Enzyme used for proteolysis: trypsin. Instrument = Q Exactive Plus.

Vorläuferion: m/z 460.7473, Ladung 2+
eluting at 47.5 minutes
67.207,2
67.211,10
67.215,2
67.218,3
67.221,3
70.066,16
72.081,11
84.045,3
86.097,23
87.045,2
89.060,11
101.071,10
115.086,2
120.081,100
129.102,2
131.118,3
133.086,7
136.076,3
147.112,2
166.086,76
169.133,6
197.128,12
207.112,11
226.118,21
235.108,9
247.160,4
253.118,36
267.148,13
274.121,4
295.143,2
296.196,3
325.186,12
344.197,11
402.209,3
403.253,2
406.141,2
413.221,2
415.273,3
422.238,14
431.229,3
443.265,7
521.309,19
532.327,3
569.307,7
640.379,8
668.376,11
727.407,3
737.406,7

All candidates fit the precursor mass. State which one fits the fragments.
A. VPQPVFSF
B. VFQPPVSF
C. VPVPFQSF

Answer: A

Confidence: confident
Assignments: 166.09 y1+; 253.12 y2+; 197.13 b2+; 325.19 b3+; 422.24 b4+; 521.31 b5+; 668.38 b6+; 235.11 y2-H2O+; 169.13 a2+; 640.38 a6+; 226.12 PQ internal; 344.20 PVF internal; 431.23 PVFS internal; 569.31 PQPVF internal; 70.07 imm P; 72.08 imm V; 84.05 imm Q-NH3; 101.07 imm Q; 120.08 imm F